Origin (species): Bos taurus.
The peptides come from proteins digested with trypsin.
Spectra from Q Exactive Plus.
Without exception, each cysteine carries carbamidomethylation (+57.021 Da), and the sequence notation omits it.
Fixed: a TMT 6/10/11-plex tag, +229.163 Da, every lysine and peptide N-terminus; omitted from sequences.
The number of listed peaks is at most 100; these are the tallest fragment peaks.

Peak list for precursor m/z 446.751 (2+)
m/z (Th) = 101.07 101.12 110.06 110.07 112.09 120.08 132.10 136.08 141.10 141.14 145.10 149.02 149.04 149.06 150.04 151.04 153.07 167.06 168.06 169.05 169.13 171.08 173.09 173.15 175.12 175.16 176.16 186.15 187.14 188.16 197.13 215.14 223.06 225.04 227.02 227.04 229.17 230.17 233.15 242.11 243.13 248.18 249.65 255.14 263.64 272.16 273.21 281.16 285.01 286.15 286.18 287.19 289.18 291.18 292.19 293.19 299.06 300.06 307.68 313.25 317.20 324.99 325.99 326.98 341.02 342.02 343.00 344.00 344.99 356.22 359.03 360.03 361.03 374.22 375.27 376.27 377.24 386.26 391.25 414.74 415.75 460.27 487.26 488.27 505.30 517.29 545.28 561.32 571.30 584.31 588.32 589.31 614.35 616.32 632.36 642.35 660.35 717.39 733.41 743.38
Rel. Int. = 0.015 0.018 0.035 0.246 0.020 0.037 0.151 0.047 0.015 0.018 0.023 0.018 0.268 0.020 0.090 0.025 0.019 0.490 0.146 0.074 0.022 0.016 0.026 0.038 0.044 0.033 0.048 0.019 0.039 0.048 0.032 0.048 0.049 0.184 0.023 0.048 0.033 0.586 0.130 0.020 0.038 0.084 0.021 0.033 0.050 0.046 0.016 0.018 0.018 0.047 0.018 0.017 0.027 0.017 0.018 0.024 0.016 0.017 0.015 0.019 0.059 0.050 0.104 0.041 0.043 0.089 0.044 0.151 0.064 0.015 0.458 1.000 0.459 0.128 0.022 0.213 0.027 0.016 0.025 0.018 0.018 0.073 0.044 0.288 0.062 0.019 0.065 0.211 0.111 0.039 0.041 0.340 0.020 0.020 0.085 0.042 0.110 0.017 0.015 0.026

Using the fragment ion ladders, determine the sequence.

Taking the precursor at m/z 446.751 with its charge of 2+, we get a neutral mass of 891.487 Da.

b ions in order from the N-terminus, measured from a proton (1.007):
b1 317.20: +316.19 = S with the terminal +229.16
b2 374.22: +57.02 = G
b3 488.27: +114.05 = N
b4 589.31: +101.04 = T
b5 660.35: +71.04 = A
How far from the last b ion to MH+ minus water? 214.13 = a gap that could be L/I + T

The steps fix SGNTA{214.13}, where a mass stands for residues that they leave open.

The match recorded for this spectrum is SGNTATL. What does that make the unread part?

TL weighs 214.132, for the gap of 214.13.
Whole peptide: calculated 891.486 Da, measured 891.487.

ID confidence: confident
Fragment ions: y1 at 132.10, y2-H2O at 215.14, whole tag at 230.17, y2 at 233.15, b1 at 317.20, b2-H2O at 356.22, b2 at 374.22, a3 at 460.27, b3 at 488.27, a4 at 561.32, b4-H2O at 571.30, b4 at 589.31, a5 at 632.36, b5 at 660.35, b6-H2O at 743.38